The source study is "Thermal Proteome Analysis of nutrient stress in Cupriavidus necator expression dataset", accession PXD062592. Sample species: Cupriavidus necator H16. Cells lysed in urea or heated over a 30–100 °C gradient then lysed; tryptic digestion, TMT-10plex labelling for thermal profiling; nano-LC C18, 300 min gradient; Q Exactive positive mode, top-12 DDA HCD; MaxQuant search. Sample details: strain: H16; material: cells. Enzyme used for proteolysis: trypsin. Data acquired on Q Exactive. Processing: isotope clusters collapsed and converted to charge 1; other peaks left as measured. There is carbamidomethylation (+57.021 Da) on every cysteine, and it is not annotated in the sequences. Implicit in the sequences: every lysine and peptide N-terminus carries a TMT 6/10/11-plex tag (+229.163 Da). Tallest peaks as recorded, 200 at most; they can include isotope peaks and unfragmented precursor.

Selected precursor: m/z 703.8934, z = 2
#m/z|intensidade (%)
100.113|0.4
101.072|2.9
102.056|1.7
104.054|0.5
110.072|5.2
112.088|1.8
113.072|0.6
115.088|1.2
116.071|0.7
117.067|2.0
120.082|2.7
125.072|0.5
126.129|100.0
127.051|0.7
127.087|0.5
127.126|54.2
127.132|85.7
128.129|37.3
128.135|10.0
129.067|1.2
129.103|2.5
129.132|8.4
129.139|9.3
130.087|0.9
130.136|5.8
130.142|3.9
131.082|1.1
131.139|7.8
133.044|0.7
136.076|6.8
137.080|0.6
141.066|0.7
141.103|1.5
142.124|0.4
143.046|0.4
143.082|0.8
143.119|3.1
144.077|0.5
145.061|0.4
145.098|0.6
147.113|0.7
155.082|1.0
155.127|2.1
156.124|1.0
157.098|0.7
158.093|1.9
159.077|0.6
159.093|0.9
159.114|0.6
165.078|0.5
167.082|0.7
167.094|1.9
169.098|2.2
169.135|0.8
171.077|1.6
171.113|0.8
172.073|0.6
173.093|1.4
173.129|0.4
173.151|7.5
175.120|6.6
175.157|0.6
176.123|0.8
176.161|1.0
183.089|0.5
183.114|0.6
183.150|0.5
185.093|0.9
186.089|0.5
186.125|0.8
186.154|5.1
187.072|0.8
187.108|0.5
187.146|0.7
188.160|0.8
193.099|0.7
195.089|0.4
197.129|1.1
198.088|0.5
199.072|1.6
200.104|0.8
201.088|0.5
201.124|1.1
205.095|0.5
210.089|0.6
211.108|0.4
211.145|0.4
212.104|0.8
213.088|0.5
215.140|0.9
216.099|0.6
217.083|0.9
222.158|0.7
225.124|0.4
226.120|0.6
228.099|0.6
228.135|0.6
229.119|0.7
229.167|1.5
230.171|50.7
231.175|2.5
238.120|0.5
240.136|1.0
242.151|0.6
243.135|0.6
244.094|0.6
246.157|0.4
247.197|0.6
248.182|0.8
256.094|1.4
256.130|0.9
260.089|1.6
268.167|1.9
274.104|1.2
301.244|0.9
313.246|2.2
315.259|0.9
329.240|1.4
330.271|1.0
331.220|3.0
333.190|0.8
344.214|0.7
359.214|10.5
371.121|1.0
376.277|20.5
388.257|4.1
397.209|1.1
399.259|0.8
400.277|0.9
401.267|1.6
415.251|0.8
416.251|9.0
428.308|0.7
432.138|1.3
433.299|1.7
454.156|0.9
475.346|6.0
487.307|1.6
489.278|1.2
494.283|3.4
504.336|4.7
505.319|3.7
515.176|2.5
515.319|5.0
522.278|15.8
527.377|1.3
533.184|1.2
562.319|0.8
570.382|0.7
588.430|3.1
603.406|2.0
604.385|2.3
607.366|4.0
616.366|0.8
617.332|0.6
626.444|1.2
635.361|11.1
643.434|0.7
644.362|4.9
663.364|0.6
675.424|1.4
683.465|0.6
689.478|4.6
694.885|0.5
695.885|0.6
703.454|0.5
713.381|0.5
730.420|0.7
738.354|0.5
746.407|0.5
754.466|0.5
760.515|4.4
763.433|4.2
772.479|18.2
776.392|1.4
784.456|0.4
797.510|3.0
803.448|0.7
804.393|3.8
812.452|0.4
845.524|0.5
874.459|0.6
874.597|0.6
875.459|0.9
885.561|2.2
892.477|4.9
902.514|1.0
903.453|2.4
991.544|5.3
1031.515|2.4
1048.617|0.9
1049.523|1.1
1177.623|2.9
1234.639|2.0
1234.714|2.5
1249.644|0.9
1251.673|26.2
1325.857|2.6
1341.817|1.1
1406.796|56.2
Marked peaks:
y1 376.28
y2 504.34
y3 603.41
y4 763.43
y5 892.48
y6 991.54
b1 416.25
b2 515.32
b3 644.36
b4 804.39
b5 903.45
b6 1031.52
y2-NH3 487.31
y4-NH3 746.41
y5-H2O 874.46
y5-NH3 875.46
a1 388.26
a3 616.37
precursor 1406.80
imm Q 101.07
imm E 102.06
imm C(cam) 133.04
imm W 159.09
intact tag 230.17
reporter ion 126.13
reporter ion 127.13
reporter ion 127.13
reporter ion 128.13
reporter ion 128.14
reporter ion 129.13
reporter ion 129.14
reporter ion 130.14
reporter ion 130.14
reporter ion 131.14
intact tag iso1 231.18
Putative peptide: WVECVQK
ID confidence: very high, 99%
Competing matches: nothing close
PTMs: only the fixed ones; Chemical formula: C58[13C]8H105N13[15N]2O16S; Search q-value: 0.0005; Protein match: Malonyl CoA-acyl carrier protein transacylase (fabD, Q0K8M0); Protein positions: 255-261; Neutral mass: 1405.772 Da; Residues the ladder does not order: none